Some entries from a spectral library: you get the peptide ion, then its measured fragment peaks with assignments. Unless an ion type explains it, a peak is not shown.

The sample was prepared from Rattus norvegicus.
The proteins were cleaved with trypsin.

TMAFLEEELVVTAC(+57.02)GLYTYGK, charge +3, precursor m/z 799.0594
102.055[29] = imm(E)
120.081[80] = imm(F)
129.102[47] = y(1)-H2O
130.086[23] = y(1)-NH3
133.043[23] = imm(C(cam))
136.076[100] = imm(Y)
147.113[35] = y(1)
171.112[6] = int(GL)
173.128[14] = int(VT-CO)
183.113[14] = int(VT-H2O)
186.124[10] = y(2)-H2O
201.123[19] = int(VT)
204.134[49] = y(2)
205.101[57] = a(2)
215.139[10] = int(LE-CO)
218.059[11] = int(C(+57.02)G)
219.112[6] = int(AF)
233.095[45] = b(2)
237.123[6] = int(YT-CO)
241.082[11] = int(EE-H2O)
243.134[26] = int(LE)
247.107[13] = int(YT-H2O)
259.092[11] = int(EE)
265.118[14] = int(YT)
304.132[32] = b(3)
331.144[17] = int(C(+57.02)GL)
367.198[27] = y(3)
372.175[11] = int(LEE)
468.245[37] = y(4)
546.275[8] = b(5)-H2O
631.309[17] = y(5)
801.412[15] = y(7)
933.400[14] = b(8)-H2O
951.408[15] = b(8)
961.438[19] = y(8)
1032.477[14] = y(9)
1133.526[11] = y(10)
1134.527[13] = y(10)+i
Posterior probability: 0.99